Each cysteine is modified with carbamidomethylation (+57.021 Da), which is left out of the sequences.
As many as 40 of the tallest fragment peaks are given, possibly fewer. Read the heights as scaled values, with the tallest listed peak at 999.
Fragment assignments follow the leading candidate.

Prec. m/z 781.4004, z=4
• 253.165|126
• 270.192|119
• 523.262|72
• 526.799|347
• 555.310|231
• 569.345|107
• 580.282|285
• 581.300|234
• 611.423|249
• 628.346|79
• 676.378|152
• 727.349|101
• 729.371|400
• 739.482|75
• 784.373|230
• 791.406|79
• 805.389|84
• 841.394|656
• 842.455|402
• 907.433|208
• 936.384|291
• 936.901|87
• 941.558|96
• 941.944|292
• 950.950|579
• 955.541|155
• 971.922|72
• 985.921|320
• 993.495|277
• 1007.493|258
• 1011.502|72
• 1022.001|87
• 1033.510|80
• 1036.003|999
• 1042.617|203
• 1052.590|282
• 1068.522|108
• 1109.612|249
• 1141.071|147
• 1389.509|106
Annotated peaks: -
Call: no reliable match
Measured neutral mass: 3121.572 Da

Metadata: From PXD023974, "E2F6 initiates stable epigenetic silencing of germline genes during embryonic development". The material is from Mus musculus. Sample conditions: strain: E14TG2a embryonic stem cells; material: nuclear extract; genotype: 3xHA-E2F6 expressing; treatment: anti-HA immunoprecipitation. Mass spectrometer: Q Exactive Plus.